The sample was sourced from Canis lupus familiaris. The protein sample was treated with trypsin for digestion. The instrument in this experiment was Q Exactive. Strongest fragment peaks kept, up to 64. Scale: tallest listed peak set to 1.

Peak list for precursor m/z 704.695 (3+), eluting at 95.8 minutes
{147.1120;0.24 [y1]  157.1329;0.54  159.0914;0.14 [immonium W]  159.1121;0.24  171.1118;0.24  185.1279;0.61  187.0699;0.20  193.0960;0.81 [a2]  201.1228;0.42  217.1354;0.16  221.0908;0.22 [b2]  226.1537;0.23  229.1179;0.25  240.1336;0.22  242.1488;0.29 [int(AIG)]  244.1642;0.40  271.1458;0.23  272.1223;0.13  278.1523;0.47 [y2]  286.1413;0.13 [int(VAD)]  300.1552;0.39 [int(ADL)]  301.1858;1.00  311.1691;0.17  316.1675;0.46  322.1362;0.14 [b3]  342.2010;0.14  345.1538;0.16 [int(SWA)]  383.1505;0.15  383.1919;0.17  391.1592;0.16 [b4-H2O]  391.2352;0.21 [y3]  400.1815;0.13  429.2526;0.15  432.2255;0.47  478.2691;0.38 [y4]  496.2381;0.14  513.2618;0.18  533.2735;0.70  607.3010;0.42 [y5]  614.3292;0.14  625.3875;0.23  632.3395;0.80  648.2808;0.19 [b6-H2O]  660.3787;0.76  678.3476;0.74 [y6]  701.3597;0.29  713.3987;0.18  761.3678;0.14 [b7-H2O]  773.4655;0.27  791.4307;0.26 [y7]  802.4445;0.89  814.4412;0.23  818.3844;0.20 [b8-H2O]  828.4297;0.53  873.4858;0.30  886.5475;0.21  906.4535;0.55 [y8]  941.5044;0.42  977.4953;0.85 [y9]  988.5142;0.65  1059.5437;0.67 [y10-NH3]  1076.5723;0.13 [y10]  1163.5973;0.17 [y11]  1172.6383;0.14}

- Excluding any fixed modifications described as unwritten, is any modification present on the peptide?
  No, none.

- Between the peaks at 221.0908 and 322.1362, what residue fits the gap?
  The step is 101.0454; threonine (T) has residue mass 101.0477 and matches it.

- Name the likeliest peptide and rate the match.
  1. GYTSWAIGLSVADLAESIMK [99%]

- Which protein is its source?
  L-lactate dehydrogenase (LDHA, A0A8C0PCN9), residues 305 to 324.

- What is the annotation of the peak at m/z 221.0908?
  Assignment for m/z 221.0908: b2, i.e. the first 2 residues (GY), charge 1+.

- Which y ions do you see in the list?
  y1, y2, y3, y4, y5, y6, y7, y8, y9, y10 and y11.